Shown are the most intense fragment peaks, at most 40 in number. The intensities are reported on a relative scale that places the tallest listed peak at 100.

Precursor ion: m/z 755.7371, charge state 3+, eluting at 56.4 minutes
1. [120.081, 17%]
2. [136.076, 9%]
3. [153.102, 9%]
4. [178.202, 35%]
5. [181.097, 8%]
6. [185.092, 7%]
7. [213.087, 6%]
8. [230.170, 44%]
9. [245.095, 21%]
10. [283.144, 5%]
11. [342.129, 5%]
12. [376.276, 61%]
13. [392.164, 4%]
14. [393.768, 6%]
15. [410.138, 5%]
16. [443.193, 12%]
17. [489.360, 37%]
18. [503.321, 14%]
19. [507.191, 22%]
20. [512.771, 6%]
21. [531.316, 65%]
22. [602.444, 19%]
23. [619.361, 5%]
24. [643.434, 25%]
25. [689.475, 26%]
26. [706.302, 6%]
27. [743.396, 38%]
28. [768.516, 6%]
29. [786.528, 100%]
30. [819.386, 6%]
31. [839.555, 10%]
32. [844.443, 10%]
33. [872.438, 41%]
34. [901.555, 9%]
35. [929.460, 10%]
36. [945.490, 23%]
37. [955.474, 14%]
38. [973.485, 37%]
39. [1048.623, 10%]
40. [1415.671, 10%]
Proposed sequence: [Acetyl]-MK[TMT6plex]PDETPM[Oxidation]FDPSLLK[TMT6plex], 99%
Mods: acetylation on the N-terminus, a TMT 6/10/11-plex tag on K2, oxidation on M8 and a TMT 6/10/11-plex tag on K15 | Chemical formula: C96[13C]8H167N19[15N]2O30S2 | Precursor mass error: +2.5 ppm | Matched intensity: 82% | Bond coverage: 11 of 14 | Neutral mass: 2264.189 Da | Order taken from the database: M1-K2, P3-D4, P7-M8
Matched peaks: immonium F (120.081), internal PS (185.092), internal PD (213.087), tag ion (230.170), internal PM[Oxidation] (245.095), internal PDE (342.129), y1 (376.276), internal PM[Oxidation]F (392.164), y5 2+ (393.768), internal M[Oxidation]FD (410.138), y2 (489.360), a2 (503.321), internal PM[Oxidation]FD (507.191), b2 (531.316), y3 (602.444), y4 (689.475), b4 (743.396), y5-H2O (768.516), y5 (786.528), a5 (844.443), b5 (872.438), y6 (901.555), a6 (945.490), b6-H2O (955.474), b6 (973.485), y7 (1048.623), b10-CH4SO (1415.671)

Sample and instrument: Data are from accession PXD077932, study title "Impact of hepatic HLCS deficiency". The biological source of the sample is Mus musculus. Conditions of this sample: run type: fraction series; material: liver; genotype: Hlcs floxed; time: 24 h fasted; tmt mix: eGFP-injected control and iCre-injected Hlcs liver knockout; fraction: 2. Protein cleavage by trypsin. MS instrument: Orbitrap Fusion Lumos | fragmentation: HCD.